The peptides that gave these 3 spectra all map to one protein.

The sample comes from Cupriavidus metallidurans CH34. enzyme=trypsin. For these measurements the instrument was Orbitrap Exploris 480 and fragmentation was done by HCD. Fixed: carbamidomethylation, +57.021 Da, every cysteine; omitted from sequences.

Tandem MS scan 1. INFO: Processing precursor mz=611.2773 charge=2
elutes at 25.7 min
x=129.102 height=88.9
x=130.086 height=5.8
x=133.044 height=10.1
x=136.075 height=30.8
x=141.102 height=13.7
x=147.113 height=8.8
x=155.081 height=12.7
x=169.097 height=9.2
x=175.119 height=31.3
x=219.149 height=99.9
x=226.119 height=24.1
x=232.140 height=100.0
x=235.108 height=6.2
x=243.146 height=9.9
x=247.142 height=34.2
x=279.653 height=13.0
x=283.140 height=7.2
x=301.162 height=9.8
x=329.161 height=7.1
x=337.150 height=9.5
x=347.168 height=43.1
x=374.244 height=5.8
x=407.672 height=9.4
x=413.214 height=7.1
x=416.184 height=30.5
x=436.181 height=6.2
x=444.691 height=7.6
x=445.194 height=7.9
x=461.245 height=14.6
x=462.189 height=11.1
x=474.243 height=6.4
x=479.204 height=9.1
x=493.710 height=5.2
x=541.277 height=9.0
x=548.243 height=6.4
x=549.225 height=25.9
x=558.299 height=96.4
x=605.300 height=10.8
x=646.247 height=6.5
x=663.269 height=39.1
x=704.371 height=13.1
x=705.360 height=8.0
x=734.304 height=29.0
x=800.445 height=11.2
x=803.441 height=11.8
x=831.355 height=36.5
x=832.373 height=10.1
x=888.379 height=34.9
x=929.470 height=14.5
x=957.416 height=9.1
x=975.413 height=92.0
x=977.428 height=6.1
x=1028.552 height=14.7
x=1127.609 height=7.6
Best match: VFSGPANSDN[Deamidated]GR
Chance of being right: 99%
Ions assigned:
141.10 → int(PA-CO)
155.08 → int(GP)
169.10 → int(PA)
175.12 → y1
219.15 → a2
226.12 → int(GPA)
232.14 → y2
235.11 → int(FS)
247.14 → b2
283.14 → int(PAN)
347.17 → y3
407.67 → y8-NH3^2
416.18 → y8^2
436.18 → y9-NH3^2
444.69 → y9^2
445.19 → y9^2 M+1
462.19 → y4
479.20 → y10-H2O^2
541.28 → b6-H2O
549.23 → y5
646.25 → y6-NH3
663.27 → y6
734.30 → y7
831.36 → y8
888.38 → y9
975.41 → y10

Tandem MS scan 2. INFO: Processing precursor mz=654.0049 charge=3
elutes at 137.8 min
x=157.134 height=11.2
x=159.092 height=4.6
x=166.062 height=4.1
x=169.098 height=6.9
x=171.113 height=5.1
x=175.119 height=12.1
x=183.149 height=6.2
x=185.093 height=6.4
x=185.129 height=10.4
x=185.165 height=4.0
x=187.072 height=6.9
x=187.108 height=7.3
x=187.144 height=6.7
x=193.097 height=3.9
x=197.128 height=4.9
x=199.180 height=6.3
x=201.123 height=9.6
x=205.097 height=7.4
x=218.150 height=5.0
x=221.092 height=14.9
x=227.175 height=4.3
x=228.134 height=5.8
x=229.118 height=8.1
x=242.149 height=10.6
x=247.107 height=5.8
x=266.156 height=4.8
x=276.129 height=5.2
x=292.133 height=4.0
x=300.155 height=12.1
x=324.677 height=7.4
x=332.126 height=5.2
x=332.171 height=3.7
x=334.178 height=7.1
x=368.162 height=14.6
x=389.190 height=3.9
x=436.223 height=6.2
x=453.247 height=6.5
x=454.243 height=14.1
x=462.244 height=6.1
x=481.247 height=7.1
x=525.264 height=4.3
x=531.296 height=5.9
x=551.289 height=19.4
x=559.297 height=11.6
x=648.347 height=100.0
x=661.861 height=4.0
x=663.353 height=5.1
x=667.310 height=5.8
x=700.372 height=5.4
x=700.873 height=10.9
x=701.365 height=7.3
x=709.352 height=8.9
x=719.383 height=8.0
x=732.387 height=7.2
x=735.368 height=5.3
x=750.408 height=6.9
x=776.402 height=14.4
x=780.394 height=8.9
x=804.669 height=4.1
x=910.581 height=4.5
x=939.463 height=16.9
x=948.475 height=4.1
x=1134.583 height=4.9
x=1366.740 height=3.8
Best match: FGYLLDALQYGAPPHGGLA
Chance of being right: 99%
Ions assigned:
169.10 → int(AP)
171.11 → int(GL)
185.13 → y2-H2O
187.07 → int(DA)
193.10 → int(GY-CO)
199.18 → int(LL-CO)
201.12 → int(LD-CO)
205.10 → b2
221.09 → int(GY)
227.18 → int(LL)
228.13 → int(GGL)
229.12 → int(LD)
242.15 → y3-H2O
300.16 → int(LDA)
324.68 → y7^2
332.17 → int(PPH)
334.18 → int(GYL)
368.16 → b3
389.19 → int(PPHG)
453.25 → a4
454.24 → y5
462.24 → int(PHGGL)
481.25 → b4
551.29 → y6
559.30 → int(PPHGGL)
648.35 → y7
709.35 → b6
719.38 → y8
776.40 → y9
780.39 → b7
939.46 → y10

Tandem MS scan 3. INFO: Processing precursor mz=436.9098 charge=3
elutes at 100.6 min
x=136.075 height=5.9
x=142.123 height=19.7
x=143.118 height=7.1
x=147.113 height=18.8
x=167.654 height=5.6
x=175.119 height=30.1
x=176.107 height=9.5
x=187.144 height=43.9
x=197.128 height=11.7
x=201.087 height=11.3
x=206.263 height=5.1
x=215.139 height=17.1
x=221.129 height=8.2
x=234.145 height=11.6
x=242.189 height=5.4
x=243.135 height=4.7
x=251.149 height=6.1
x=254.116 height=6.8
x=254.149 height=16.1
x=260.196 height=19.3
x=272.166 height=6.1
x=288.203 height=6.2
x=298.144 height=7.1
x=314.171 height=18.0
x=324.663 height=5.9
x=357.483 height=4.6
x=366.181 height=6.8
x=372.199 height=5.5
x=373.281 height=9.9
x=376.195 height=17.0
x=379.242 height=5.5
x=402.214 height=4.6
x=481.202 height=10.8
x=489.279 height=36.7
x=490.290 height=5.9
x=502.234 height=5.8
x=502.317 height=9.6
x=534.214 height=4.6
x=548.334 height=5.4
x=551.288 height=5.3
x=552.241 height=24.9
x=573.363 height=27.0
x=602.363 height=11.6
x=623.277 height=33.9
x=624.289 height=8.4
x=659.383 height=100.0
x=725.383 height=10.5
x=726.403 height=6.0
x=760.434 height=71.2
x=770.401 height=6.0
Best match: N[Deamidated]LHDAAIAEILK
Chance of being right: 98%
Ions assigned:
147.11 → y1
187.14 → y3^2
260.20 → y2
314.17 → int(IAE)
366.18 → b3
373.28 → y3
379.24 → y7^2
481.20 → b4
502.32 → y4
552.24 → b5
573.36 → y5
623.28 → b6

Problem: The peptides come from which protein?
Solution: Aspartate--tRNA(Asp/Asn) ligase (aspS, Q1LRG2).

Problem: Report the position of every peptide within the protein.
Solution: VFSGPANSDNGR (311-322), NLHDAAIAEILK (376-387), FGYLLDALQYGAPPHGGLA (524-542).

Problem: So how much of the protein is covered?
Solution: They cover 43 of 602 residues (7%).